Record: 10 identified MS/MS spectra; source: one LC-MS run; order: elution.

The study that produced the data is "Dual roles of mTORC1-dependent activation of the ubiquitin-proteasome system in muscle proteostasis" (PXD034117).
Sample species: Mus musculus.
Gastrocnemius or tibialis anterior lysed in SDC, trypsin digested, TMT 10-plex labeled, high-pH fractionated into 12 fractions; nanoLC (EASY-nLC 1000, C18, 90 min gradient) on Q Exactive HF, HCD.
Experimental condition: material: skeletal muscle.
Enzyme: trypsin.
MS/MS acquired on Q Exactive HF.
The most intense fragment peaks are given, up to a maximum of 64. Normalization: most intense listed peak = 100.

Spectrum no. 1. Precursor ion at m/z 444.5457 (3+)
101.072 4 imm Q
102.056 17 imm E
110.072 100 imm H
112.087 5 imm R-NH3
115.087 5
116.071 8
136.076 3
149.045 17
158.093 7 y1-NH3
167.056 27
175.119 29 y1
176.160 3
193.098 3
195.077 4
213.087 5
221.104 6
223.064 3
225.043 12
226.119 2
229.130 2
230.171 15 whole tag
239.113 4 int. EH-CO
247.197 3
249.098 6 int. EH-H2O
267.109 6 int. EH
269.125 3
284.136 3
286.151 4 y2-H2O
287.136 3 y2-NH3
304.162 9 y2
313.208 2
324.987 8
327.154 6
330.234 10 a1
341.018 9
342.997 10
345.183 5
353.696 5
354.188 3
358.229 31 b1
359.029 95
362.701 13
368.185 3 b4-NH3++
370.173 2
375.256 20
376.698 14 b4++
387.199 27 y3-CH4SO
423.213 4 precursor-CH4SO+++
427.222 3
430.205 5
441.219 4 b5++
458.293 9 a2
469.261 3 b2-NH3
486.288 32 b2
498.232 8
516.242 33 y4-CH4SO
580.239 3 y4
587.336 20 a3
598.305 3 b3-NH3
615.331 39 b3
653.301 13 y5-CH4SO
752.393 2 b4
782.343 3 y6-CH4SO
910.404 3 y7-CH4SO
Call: [TMT6plex]-QQEHEM[Oxidation]ER
How sure: high

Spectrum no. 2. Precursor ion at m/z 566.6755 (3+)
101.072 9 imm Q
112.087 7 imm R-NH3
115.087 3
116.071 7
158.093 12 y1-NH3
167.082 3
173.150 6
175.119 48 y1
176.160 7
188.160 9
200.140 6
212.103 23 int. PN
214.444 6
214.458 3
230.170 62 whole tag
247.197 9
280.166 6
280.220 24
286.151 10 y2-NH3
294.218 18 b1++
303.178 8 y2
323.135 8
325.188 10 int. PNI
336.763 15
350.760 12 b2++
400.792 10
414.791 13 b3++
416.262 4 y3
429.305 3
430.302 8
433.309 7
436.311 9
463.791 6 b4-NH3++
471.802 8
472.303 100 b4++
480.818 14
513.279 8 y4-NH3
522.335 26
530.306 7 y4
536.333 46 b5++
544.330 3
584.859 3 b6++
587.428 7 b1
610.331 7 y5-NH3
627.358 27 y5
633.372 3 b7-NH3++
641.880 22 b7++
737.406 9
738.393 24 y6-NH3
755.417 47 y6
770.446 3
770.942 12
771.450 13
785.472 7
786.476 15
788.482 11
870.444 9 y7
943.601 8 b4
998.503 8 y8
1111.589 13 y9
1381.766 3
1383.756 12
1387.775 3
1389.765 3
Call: [TMT6plex]-K[TMT6plex]LQDQPNIQR
How sure: high

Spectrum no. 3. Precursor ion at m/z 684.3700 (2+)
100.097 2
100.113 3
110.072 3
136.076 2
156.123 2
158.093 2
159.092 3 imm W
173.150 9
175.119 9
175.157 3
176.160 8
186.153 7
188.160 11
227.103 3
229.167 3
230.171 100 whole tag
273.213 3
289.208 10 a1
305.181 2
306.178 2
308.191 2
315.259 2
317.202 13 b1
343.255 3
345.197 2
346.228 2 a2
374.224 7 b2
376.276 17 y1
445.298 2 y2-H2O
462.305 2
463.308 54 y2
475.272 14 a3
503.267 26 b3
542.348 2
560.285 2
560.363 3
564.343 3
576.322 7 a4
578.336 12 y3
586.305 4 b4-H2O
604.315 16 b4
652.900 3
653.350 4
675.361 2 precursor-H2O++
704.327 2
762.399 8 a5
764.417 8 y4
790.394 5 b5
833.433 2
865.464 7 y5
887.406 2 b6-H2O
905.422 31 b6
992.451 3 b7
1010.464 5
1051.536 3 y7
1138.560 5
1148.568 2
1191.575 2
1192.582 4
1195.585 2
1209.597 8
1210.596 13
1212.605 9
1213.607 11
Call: [TMT6plex]-SGETWDSK[TMT6plex]
How sure: high

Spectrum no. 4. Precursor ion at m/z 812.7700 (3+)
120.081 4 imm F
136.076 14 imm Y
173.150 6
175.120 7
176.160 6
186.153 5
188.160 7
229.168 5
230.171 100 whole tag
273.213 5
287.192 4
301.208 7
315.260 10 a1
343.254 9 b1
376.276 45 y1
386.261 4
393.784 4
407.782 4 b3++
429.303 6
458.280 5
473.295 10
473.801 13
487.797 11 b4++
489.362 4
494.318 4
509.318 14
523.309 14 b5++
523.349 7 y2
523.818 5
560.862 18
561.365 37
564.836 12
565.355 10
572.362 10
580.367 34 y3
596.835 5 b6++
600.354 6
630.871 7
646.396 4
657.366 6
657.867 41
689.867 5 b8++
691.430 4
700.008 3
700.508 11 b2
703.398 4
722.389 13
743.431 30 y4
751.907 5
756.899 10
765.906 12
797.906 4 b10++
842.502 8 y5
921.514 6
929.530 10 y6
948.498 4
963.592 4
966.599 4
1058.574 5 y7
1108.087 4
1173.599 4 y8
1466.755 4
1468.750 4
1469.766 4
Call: [TMT6plex]-IK[TMT6plex]NC[Carbamidomethyl]AM[Oxidation]ADESVYGFK[TMT6plex]
How sure: high

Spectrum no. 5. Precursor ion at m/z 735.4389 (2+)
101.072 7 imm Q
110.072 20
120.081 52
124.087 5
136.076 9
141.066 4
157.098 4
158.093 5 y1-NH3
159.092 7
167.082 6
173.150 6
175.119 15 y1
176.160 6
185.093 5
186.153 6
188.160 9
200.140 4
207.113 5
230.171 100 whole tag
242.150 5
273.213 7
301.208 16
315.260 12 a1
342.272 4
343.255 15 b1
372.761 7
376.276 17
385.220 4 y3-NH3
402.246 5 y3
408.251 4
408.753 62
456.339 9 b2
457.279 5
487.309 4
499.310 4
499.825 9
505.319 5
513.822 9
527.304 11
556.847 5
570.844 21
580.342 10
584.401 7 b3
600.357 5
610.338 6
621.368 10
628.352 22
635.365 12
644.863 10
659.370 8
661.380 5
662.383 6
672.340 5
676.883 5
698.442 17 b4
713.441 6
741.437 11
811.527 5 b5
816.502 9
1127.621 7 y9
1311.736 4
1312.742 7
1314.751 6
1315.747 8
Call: [TMT6plex]-LLQNIQENIR
How sure: fairly high

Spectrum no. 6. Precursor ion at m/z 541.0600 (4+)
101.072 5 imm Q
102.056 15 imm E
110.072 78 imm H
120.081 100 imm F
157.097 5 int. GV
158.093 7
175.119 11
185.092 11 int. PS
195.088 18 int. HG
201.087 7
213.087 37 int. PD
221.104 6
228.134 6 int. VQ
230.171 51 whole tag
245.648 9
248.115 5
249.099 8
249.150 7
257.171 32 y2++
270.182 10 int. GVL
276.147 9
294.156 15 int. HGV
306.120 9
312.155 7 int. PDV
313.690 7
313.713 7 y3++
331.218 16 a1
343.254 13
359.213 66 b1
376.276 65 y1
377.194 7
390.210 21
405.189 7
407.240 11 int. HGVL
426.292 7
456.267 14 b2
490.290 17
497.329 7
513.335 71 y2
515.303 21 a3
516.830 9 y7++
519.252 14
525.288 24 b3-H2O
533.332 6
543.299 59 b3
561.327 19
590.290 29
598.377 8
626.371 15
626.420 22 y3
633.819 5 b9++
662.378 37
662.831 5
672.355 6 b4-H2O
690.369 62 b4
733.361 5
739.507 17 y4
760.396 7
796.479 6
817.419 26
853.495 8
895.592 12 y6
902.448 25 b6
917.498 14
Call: [TMT6plex]-EPSFPDVQHGVLIHK[TMT6plex]
How sure: high

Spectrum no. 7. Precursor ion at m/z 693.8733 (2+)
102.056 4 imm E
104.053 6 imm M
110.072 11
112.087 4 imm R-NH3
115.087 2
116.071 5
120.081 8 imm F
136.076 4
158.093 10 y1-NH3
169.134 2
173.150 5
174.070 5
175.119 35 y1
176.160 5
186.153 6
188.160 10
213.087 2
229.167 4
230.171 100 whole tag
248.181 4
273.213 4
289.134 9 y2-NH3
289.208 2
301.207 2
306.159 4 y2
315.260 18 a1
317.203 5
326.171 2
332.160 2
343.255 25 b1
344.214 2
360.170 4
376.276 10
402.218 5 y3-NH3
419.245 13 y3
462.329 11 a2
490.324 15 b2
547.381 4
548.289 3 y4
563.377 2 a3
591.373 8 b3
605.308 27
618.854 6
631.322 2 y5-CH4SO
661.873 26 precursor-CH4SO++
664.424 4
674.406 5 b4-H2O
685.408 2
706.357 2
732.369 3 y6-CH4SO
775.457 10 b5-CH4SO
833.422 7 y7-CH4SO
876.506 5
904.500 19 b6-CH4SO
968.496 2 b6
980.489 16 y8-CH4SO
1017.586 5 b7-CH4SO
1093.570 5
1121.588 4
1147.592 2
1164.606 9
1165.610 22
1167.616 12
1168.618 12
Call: [TMT6plex]-LFTTM[Oxidation]ELMR
How sure: high

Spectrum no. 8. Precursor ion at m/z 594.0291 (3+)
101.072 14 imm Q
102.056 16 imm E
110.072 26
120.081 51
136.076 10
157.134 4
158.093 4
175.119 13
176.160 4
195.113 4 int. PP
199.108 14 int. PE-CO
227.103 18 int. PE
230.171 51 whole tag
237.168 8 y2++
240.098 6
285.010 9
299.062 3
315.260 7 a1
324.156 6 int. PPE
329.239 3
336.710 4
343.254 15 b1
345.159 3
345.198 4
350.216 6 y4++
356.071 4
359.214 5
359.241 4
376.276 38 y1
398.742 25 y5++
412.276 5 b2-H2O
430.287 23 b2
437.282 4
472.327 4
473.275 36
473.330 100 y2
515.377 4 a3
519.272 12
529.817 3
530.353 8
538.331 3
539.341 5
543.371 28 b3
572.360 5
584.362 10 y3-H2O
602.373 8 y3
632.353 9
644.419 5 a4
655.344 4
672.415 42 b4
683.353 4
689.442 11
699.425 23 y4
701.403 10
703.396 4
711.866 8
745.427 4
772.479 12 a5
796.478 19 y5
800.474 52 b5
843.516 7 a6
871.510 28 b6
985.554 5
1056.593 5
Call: [TMT6plex]-LSLEQALPPEPK[TMT6plex]
How sure: high

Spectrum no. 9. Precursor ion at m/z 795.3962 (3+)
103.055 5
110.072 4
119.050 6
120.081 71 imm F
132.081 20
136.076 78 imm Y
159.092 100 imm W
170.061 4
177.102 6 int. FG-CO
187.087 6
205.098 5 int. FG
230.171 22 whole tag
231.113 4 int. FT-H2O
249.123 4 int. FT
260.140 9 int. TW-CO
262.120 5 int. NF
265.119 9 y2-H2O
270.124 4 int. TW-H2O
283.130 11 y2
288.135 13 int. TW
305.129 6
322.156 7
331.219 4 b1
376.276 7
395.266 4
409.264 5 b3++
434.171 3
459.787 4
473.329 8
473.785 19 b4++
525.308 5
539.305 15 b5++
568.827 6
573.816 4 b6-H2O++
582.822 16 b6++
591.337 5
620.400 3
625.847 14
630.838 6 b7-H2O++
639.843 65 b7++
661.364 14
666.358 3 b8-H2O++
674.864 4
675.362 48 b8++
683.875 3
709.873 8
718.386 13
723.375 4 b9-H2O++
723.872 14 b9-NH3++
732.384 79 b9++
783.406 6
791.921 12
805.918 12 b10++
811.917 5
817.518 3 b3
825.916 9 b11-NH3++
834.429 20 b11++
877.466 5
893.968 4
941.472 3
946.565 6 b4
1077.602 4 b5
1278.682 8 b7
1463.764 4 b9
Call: [TMT6plex]-TK[TMT6plex]EEMSNANFGFTWYT
How sure: high

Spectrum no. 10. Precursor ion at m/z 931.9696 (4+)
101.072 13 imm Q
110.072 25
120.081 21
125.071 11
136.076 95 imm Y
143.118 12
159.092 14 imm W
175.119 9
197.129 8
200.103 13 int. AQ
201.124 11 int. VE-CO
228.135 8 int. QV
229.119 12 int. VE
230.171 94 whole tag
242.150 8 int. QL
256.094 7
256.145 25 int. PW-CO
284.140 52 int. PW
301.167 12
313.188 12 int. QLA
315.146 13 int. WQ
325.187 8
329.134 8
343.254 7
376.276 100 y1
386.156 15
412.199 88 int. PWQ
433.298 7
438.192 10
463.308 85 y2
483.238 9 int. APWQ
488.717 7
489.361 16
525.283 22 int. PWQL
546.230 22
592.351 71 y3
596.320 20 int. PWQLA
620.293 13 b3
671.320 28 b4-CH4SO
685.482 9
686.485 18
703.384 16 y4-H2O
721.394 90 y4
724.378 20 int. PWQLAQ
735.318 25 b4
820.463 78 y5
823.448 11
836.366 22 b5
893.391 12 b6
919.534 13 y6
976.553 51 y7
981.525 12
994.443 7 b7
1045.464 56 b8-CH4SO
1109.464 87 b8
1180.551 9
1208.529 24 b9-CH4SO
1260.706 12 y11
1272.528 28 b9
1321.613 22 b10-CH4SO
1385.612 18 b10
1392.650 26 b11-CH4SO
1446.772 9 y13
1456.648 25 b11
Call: [TMT6plex]-M[Oxidation]NEDTGTDYLAPWQLAQVADGGGIGVVEESK[TMT6plex]
How sure: high